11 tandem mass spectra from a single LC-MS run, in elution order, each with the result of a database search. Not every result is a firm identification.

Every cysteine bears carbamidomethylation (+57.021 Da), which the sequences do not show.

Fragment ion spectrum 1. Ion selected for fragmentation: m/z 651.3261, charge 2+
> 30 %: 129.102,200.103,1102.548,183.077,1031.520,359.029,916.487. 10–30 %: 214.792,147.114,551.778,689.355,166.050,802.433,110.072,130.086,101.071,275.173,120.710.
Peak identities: 147.114 -> y1+ | 275.173 -> y3+ | 689.355 -> y6+ | 802.433 -> y7+ | 916.487 -> y8+ | 1031.520 -> y9+ | 1102.548 -> y10+ | 551.778 -> y10++ | 200.103 -> b2+ | 129.102 -> y1-H2O+ | 130.086 -> y1-NH3+ | 183.077 -> b2-NH3+ | 101.071 -> Imm-Q
Candidate peptides:
1. AQADNLEREGAK - 99%
Mods: none | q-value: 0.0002 | Source protein: Apple domain-containing protein (DPMN_062230, A0A9D4C9F4) | Neutral mass: 1300.638 Da

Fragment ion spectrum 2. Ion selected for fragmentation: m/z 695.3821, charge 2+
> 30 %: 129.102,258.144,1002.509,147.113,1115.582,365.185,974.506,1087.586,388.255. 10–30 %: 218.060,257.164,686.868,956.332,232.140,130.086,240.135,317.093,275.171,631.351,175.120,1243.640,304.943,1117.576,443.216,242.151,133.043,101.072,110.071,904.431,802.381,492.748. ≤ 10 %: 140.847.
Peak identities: 147.113 -> y1+ | 275.171 -> y2+ | 388.255 -> y3+ | 802.381 -> b6+ | 1002.509 -> b8+ | 1115.582 -> b9+ | 1243.640 -> b10+ | 129.102 -> y1-H2O+ | 130.086 -> y1-NH3+ | 258.144 -> y2-NH3+ | 443.216 -> b7-H2O++ | 492.748 -> b8-H2O++ | 974.506 -> a8+ | 1087.586 -> a9+ | 686.868 -> p-NH3++ | 242.151 -> int. LQ | 101.072 -> Imm-Q
Candidate peptides:
1. KREEMQTVLQK - 90%
Mods: none | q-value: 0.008 | Source protein: Large ribosomal subunit protein eL36 (DPMN_048300, A0A9D4DAZ4) | Neutral mass: 1388.750 Da

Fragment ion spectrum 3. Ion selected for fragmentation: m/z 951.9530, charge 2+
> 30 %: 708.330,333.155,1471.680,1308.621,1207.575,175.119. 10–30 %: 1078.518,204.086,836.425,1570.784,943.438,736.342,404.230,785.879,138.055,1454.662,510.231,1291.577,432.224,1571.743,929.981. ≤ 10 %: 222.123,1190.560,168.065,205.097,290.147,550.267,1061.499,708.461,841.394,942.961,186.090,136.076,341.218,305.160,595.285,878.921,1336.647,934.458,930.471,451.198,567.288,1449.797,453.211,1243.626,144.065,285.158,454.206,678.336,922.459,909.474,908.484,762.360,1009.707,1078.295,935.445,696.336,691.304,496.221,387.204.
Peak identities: 175.119 -> y1+ | 290.147 -> y2+ | 453.211 -> y3+ | 510.231 -> y4+ | 708.330 -> y6+ | 836.425 -> y7+ | 1078.518 -> y9+ | 1207.575 -> y10+ | 1308.621 -> y11+ | 1471.680 -> y12+ | 736.342 -> y12++ | 785.879 -> y13++ | 205.097 -> b2+ | 333.155 -> b3+ | 432.224 -> b4+ | 595.285 -> b5+ | 696.336 -> b6+ | 691.304 -> y6-NH3+ | 1061.499 -> y9-NH3+ | 1454.662 -> y12-NH3+ | 841.394 -> y14-NH3++ | 305.160 -> a3+ | 404.230 -> a4+ | 567.288 -> a5+ | 943.438 -> p-NH3++ | 285.158 -> int. GQV | 136.076 -> Imm-Y
Candidate peptides:
1. FGQVYTEQNKPTGYDR - 99%
Mods: none | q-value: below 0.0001 | Source protein: Dolichyl-diphosphooligosaccharide--protein glycosyltransferase subunit STT3A (DPMN_022692, A0A9D4NMX3) | Neutral mass: 1901.891 Da

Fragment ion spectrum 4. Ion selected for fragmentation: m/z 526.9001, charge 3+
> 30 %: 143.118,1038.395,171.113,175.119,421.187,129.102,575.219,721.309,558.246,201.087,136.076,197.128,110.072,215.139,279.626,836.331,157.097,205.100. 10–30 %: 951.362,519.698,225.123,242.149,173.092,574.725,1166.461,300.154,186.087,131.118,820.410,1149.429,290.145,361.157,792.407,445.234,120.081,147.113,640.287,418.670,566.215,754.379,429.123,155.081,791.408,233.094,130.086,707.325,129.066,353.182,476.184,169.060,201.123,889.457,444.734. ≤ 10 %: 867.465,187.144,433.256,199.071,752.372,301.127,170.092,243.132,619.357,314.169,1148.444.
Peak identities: 175.119 -> y1+ | 290.145 -> y2+ | 421.187 -> y3+ | 558.246 -> y4+ | 279.626 -> y4++ | 721.309 -> y5+ | 361.157 -> y5++ | 836.331 -> y6+ | 418.670 -> y6++ | 951.362 -> y7+ | 476.184 -> y7++ | 1038.395 -> y8+ | 519.698 -> y8++ | 1166.461 -> y9+ | 171.113 -> b2+ | 300.154 -> b3+ | 1148.444 -> y9-H2O+ | 1149.429 -> y9-NH3+ | 574.725 -> y9-H2O++ | 575.219 -> y9-NH3++ | 143.118 -> a2+ | 173.092 -> int. AE-CO | 201.087 -> int. AE | 215.139 -> int. EL-CO | 225.123 -> int. EL-H2O | 242.149 -> int. LQ | 243.132 -> int. EL | 301.127 -> int. YH | 314.169 -> int. AEL | 110.072 -> Imm-H | 136.076 -> Imm-Y
Candidate peptides:
1. VAELQSDDYHMDR - 99%
Mods: none | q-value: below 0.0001 | Neutral mass: 1577.678 Da

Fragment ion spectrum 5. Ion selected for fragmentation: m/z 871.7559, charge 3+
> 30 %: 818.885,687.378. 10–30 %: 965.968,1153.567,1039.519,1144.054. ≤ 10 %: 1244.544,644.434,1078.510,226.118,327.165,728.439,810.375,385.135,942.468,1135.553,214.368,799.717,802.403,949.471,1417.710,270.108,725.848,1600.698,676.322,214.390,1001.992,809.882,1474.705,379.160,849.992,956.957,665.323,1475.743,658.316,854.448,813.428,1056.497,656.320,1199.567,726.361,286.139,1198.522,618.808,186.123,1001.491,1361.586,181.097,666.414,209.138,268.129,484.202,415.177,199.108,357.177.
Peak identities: 687.378 -> y6+ | 802.403 -> y7+ | 949.471 -> y8+ | 1078.510 -> y9+ | 1417.710 -> y13+ | 1474.705 -> y14+ | 965.968 -> y20++ | 1001.491 -> y21++ | 1144.054 -> y24++ | 199.108 -> b2+ | 327.165 -> b3+ | 956.957 -> y20-H2O++ | 1135.553 -> y24-NH3++ | 1199.567 -> y25-NH3++ | 181.097 -> b2-H2O+ | 665.323 -> b7-H2O+ | 226.118 -> int. APG | 268.129 -> int. PST-H2O | 286.139 -> int. PST | 357.177 -> int. PSTA | 1001.992 -> y21++ 13C
Candidate peptides:
1. TPQPSTAPGSGSAGPGGKEFDPLSSQR - 90%
Mods: none | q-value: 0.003 | Source protein: PB1 domain-containing protein (DPMN_051211, A0A9D4CJ14) | Neutral mass: 2612.246 Da

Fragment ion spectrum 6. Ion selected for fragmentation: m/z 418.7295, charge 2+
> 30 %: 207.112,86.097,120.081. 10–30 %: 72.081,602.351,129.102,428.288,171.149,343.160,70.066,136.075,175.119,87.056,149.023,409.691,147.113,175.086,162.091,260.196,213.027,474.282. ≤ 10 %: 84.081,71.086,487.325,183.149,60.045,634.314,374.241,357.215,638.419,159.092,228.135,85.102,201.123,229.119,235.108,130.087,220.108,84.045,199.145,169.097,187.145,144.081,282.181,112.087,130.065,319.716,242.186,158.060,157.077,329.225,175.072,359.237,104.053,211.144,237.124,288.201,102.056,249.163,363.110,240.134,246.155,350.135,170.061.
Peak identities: 147.113 -> y1+ | 260.196 -> y2+ | 374.241 -> y3+ | 487.325 -> y4+ | 602.351 -> y5+ | 235.108 -> b2+ | 350.135 -> b3+ | 129.102 -> y1-H2O+ | 130.087 -> y1-NH3+ | 242.186 -> y2-H2O+ | 357.215 -> y3-NH3+ | 60.045 -> a1+ | 207.112 -> a2+ | 201.123 -> int. DL-CO | 228.135 -> int. LN | 229.119 -> int. DL | 343.160 -> int. DLN | 84.081 -> Imm-K-NH3 | 86.097 -> Imm-L/I | 87.056 -> Imm-N | 120.081 -> Imm-F
Candidate peptides:
1. SFDLNLK - 95%
Mods: none | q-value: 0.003 | Neutral mass: 835.444 Da

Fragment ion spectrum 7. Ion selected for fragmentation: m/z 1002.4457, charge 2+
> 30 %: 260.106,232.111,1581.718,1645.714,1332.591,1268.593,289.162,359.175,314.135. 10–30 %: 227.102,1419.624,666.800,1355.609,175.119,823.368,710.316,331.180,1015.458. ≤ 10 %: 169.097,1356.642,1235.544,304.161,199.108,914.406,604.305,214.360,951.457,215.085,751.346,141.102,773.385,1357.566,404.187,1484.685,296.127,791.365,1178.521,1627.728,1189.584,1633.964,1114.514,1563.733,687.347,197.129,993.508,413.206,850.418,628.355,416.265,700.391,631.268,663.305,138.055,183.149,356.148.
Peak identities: 175.119 -> y1+ | 289.162 -> y3+ | 404.187 -> y4+ | 604.305 -> y6+ | 751.346 -> y7+ | 914.406 -> y8+ | 1015.458 -> y9+ | 1178.521 -> y10+ | 1235.544 -> y11+ | 1332.591 -> y12+ | 666.800 -> y12++ | 1419.624 -> y13+ | 710.316 -> y13++ | 1645.714 -> y15+ | 823.368 -> y15++ | 260.106 -> b2+ | 359.175 -> b3+ | 687.347 -> y7-CH4SO+ | 951.457 -> y9-CH4SO+ | 1114.514 -> y10-CH4SO+ | 1268.593 -> y12-CH4SO+ | 1581.718 -> y15-CH4SO+ | 1627.728 -> y15-H2O+ | 791.365 -> y15-CH4SO++ | 232.111 -> a2+ | 331.180 -> a3+ | 197.129 -> int. VP | 199.108 -> int. PE-CO | 227.102 -> int. PE | 296.127 -> int. PES-H2O | 314.135 -> int. PES | 413.206 -> int. VPES
Candidate peptides:
1. CVVPESPGYTYM[+15.9949]SLDGGR - 99%
Mods: oxidation on M12 | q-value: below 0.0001 | Neutral mass: 2002.877 Da

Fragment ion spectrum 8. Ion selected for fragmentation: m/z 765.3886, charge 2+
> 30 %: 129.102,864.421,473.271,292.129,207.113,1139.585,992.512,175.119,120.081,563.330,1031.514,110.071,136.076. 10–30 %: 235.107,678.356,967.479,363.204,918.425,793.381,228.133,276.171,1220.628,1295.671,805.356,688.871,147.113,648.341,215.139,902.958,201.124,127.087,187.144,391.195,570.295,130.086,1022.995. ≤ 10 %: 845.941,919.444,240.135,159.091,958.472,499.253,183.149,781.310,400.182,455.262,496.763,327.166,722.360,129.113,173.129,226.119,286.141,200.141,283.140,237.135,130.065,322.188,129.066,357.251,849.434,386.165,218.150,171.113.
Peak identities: 175.119 -> y1+ | 322.188 -> y2+ | 563.330 -> y5+ | 678.356 -> y6+ | 793.381 -> y7+ | 864.421 -> y8+ | 992.512 -> y9+ | 496.763 -> y9++ | 1139.585 -> y10+ | 570.295 -> y10++ | 1295.671 -> y12+ | 648.341 -> y12++ | 235.107 -> b2+ | 292.129 -> b3+ | 391.195 -> b4+ | 207.113 -> a2+ | 363.204 -> a4+ | 171.113 -> int. GL | 200.141 -> int. KA | 276.171 -> int. FK | 286.141 -> int. DGL | 120.081 -> Imm-F | 129.113 -> Imm-R | 136.076 -> Imm-Y
Candidate peptides:
1. AYGVFKADDGLAFR - 99%
Mods: none | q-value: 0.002 | Source protein: Thioredoxin peroxidase (DPMN_083120, A0A9D4BHY5) | Neutral mass: 1528.763 Da

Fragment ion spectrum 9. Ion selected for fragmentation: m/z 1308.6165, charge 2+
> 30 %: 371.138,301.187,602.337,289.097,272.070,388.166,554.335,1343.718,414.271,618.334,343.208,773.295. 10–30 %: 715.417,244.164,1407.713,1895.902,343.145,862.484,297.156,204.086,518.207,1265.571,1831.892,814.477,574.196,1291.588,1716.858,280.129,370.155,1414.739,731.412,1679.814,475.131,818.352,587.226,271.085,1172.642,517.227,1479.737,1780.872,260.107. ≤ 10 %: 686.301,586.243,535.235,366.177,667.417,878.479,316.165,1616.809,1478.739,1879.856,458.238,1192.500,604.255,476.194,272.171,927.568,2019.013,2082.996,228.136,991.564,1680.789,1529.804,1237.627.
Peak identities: 244.164 -> y2+ | 301.187 -> y3+ | 414.271 -> y4+ | 602.337 -> y6+ | 715.417 -> y7+ | 862.484 -> y8+ | 1407.713 -> y13+ | 1478.739 -> y14+ | 1679.814 -> y16+ | 1780.872 -> y17+ | 1895.902 -> y18+ | 289.097 -> b2+ | 388.166 -> b3+ | 535.235 -> b4+ | 1172.642 -> y11-CH4SO+ | 1343.718 -> y13-CH4SO+ | 1831.892 -> y18-CH4SO+ | 271.085 -> b2-H2O+ | 272.070 -> b2-NH3+ | 370.155 -> b3-H2O+ | 371.138 -> b3-NH3+ | 517.227 -> b4-H2O+ | 518.207 -> b4-NH3+ | 604.255 -> b5-H2O+ | 818.352 -> b7-H2O+ | 1192.500 -> b11-NH3+ | 260.107 -> int. CV
Candidate peptides:
1. QCVFSVDTSNAGNNM[+15.9949]LFIGMIGPK - 70%
2. QCVFSVDTSNAGNNMLFIGM[+15.9949]IGPK - 25%
Too few site-determining ions to place the modification firmly.
Source protein: Uncharacterized protein (DPMN_118122, A0A9D4JN80) | Neutral mass: 2615.218 Da

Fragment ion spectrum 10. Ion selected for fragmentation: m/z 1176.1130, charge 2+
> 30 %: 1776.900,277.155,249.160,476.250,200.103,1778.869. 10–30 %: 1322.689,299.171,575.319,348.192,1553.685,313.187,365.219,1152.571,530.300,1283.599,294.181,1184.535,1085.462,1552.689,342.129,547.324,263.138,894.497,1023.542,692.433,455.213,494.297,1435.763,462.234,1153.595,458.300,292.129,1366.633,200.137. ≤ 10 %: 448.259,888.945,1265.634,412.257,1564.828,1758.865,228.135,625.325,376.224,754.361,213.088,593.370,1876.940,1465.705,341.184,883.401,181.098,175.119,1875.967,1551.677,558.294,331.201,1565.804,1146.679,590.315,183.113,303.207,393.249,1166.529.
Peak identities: 294.181 -> y2+ | 393.249 -> y3+ | 494.297 -> y4+ | 593.370 -> y5+ | 692.433 -> y6+ | 894.497 -> y8+ | 1023.542 -> y9+ | 1152.571 -> y10+ | 1322.689 -> y12+ | 1435.763 -> y13+ | 1564.828 -> y14+ | 1776.900 -> y16+ | 888.945 -> y16++ | 1875.967 -> y17+ | 277.155 -> b2+ | 348.192 -> b3+ | 476.250 -> b4+ | 575.319 -> b5+ | 1758.865 -> b16+ | 376.224 -> y3-NH3+ | 558.294 -> b5-NH3+ | 249.160 -> a2+ | 448.259 -> a4+ | 547.324 -> a5+ | 200.103 -> int. AQ | 213.088 -> int. PD | 228.135 -> int. QV | 299.171 -> int. AQV | 313.187 -> int. IAQ | 342.129 -> int. PDE | 412.257 -> int. IAQV | 455.213 -> int. PDEL
Candidate peptides:
1. YIAQVPDELGLEESDVVTVFK - 90%
Mods: none | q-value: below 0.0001 | Source protein: Uncharacterized protein (DPMN_124367, A0A9D4GVG5) | Neutral mass: 2350.211 Da

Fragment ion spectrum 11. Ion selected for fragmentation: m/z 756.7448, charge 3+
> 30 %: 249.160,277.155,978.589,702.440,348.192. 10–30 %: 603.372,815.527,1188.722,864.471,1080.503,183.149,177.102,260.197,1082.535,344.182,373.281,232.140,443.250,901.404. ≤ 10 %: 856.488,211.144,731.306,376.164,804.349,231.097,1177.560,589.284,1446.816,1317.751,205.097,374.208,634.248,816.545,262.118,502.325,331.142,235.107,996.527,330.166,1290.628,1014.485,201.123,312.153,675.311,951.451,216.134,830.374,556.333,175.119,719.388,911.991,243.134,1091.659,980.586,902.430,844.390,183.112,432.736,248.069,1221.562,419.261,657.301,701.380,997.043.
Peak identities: 260.197 -> y2+ | 373.281 -> y3+ | 502.325 -> y4+ | 603.372 -> y5+ | 702.440 -> y6+ | 815.527 -> y7+ | 978.589 -> y8+ | 1091.659 -> y9+ | 1188.722 -> y10+ | 1317.751 -> y11+ | 1446.816 -> y12+ | 996.527 -> y17++ | 277.155 -> b2+ | 348.192 -> b3+ | 951.451 -> b8+ | 1080.503 -> b9+ | 1177.560 -> b10+ | 589.284 -> b10++ | 1290.628 -> b11+ | 249.160 -> a2+ | 183.112 -> int. VT-H2O | 183.149 -> int. PI-CO | 201.123 -> int. VT | 211.144 -> int. PI | 216.134 -> int. SK | 231.097 -> int. TE | 235.107 -> int. YA | 243.134 -> int. EL | 248.069 -> int. CS | 312.153 -> int. VTE-H2O | 330.166 -> int. VTE | 331.142 -> int. AVC | 344.182 -> int. TEL | 374.208 -> int. PIY | 376.164 -> int. CSK | 443.250 -> int. IVTE
Candidate peptides:
1. LYAVCSKEEPIYIVTELLK - 99%
Mods: only the fixed ones | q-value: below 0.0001 | Source protein: Tyrosine-protein kinase (DPMN_083913, A0A9D3Y9P6) | Neutral mass: 2267.213 Da

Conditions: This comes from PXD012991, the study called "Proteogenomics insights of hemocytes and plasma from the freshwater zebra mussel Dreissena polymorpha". Source species: Dreissena polymorpha. The sample was digested using trypsin. Instrument for these spectra: Q Exactive.